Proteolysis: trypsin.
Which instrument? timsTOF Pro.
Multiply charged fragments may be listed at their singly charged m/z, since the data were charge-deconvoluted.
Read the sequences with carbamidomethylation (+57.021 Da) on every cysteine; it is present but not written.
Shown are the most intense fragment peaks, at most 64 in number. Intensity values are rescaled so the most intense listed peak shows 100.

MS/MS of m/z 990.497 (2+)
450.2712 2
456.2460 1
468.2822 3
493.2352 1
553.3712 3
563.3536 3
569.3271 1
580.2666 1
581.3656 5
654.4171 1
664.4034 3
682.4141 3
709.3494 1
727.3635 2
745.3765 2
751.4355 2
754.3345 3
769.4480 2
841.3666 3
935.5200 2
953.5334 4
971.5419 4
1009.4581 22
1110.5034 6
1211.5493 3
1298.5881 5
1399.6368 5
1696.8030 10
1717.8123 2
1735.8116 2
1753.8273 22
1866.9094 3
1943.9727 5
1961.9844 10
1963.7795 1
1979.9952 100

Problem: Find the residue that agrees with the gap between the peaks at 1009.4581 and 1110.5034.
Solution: For a gap of 101.0453, the match is threonine (T), with residue mass 101.0477.

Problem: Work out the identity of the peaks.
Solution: 493.2352 [y5], 580.2666 [y6], 754.3345 [y8], 841.3666 [y9], 1009.4581 [y11], 1110.5034 [y12], 1211.5493 [y13], 1298.5881 [y14], 1399.6368 [y15], 1696.8030 [y18], 1753.8273 [y19], 1866.9094 [y20], 468.2822 [b5], 581.3656 [b6], 682.4141 [b7], 769.4480 [b8], 971.5419 [b10], 1735.8116 [y19-H2O], 450.2712 [b5-H2O], 563.3536 [b6-H2O], 664.4034 [b7-H2O], 751.4355 [b8-H2O], 953.5334 [b10-H2O], 553.3712 [a6], 654.4171 [a7], 1979.9952 [parent]

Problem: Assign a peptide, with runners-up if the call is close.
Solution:
#1 LLGPSLTSTTPASSSSGSSSR (confidence 0.99)

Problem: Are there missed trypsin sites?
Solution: It has none.

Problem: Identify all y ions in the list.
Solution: y5, y6, y8, y9, y11, y12, y13, y14, y15, y18, y19 and y20.